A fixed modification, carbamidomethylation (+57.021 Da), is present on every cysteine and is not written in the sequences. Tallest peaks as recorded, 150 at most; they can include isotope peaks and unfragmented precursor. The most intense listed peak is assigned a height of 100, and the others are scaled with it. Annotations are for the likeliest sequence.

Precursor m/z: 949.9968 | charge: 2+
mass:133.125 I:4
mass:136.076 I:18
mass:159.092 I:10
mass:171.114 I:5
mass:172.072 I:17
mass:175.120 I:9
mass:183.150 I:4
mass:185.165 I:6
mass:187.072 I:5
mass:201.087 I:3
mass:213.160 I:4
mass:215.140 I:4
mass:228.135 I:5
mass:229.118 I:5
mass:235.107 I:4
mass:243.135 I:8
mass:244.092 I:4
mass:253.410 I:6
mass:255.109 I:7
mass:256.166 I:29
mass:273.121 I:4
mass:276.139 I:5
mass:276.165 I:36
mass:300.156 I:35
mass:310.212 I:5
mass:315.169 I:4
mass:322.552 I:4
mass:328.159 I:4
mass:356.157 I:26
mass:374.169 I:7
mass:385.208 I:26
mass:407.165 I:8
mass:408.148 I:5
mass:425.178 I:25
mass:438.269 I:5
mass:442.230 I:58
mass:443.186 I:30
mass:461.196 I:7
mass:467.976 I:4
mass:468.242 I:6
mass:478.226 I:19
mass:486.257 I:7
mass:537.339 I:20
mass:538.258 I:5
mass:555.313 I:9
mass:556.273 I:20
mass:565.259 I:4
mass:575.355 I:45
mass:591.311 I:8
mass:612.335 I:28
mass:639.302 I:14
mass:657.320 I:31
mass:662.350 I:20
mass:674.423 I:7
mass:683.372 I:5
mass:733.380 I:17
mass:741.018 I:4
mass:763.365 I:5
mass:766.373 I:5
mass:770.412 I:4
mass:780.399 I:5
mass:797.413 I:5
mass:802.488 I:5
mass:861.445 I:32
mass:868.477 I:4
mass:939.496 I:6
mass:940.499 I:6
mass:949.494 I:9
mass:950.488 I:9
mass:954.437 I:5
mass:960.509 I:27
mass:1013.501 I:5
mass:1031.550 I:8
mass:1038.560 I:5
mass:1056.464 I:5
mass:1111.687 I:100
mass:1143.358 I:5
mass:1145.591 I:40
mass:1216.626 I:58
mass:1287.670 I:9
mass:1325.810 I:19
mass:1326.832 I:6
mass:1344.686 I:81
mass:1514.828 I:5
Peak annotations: 175.120 (y1 +R) | 276.165 (y2 +T) | 478.226 (y4 +SD) | 591.311 (y5 +L) | 662.350 (y6 +A) | 733.380 (y7 +A) | 861.445 (y8 +Q) | 960.509 (y9 +V) | 1031.550 (y10 +A) | 1145.591 (y11 +N) | 1216.626 (y12 +A) | 1287.670 (y13 +A) | 1344.686 (y14 +G) | 256.166 (b2 +[Carbamyl]-VL) | 385.208 (b3 +E) | 442.230 (b4 +G) | 555.313 (b5 +L) | 612.335 (b6 +G) | 683.372 (b7 +A) | 939.496 (b10 +ANA) | 1038.560 (b11 +V) | 374.169 (y3-NH3) | 461.196 (y4-NH3) | 171.114 (int. GL) | 187.072 (int. EG) | 215.140 (int. LE-CO) | 228.135 (int. VQ) | 243.135 (int. LE) | 300.156 (int. LEG) | 328.159 (int. AANA) | 940.499 (b10 M+1)
Leading candidate: [Carbamyl]-VLEGLGAANAVQAALSDTR
Probability correct: 90%
Mods: carbamylation on the N-terminus
Chemical formula: C79H135N25O29
Calculated monoisotopic mass: 1897.9858 Da
Precursor mass error: -3.5 ppm
Bond coverage: 16 of 18
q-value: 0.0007
Protein's organism: Nematostella vectensis
Measured neutral mass: 1897.979 Da

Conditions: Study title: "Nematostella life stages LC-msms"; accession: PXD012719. Sample organism: Nematostella vectensis. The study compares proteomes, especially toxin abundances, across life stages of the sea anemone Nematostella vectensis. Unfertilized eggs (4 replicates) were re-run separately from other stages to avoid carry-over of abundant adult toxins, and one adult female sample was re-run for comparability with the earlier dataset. Enzyme: trypsin. The mass spectrometer was Q Exactive. Fragment peaks have been charge-reduced to 1+ wherever their charge could be determined.